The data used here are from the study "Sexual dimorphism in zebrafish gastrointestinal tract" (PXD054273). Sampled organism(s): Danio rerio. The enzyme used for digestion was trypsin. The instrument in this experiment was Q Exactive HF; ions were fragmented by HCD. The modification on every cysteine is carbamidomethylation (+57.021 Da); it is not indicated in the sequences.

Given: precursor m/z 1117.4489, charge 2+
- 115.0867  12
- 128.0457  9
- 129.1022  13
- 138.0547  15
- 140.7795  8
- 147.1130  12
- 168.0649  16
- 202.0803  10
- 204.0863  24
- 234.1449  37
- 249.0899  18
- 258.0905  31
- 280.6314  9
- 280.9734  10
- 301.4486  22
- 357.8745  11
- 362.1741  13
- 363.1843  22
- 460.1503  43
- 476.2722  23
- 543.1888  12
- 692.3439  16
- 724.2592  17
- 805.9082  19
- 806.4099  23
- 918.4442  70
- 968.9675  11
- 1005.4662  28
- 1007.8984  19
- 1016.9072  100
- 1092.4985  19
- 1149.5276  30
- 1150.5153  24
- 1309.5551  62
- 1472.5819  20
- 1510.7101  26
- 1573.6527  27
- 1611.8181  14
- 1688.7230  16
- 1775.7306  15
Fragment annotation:
y1-H2O: 129.1022
y1: 147.1130
b2: 202.0803
y2: 234.1449
internal-PC: 258.0905
y3: 363.1843
internal-PCSD: 460.1503
y4: 476.2722
y6: 692.3439
internal-PCSDTY: 724.2592
y8: 918.4442
y9: 1005.4662
y18-H2O++: 1007.8984
y18++: 1016.9072
y10: 1092.4985
y11: 1149.5276
y12: 1309.5551
y14: 1573.6527
y15: 1688.7230
y16: 1775.7306
Matches:
1) SNPCSDTYCGSSPESEIESK [99%]
Modified residues: only the fixed ones
Chemical formula: C88H136N24O40S2
Calculated mass: 2232.8787 Da
Mass error: +2.0 ppm
Cleavages seen: 14 of 19
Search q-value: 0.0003
Organism: Danio rerio
Order taken from the database: S1-N2, P3-C4, T7-Y8, P13-E14, S15-E16